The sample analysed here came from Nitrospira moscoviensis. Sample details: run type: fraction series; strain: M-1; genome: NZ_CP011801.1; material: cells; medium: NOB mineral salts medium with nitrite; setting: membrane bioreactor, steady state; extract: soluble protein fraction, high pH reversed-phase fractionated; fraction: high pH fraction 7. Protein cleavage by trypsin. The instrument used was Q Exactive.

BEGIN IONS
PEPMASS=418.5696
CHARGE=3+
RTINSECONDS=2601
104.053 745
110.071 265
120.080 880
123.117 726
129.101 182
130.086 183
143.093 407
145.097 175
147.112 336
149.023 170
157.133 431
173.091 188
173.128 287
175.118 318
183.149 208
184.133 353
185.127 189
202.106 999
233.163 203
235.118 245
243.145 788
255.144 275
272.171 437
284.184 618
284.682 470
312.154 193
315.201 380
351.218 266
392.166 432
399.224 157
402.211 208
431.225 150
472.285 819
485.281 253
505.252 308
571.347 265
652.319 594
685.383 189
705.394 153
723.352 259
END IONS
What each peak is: 175.118: y1; 272.171: y2; 472.285: y4; 571.347: y5; 255.144: y2-NH3; 183.149: a2; 110.071: H immonium; 120.080: F immonium
Possible peptides: {"IPHSTFVSIPR": 0.90}
Theoretical neutral mass: 1252.6928 Da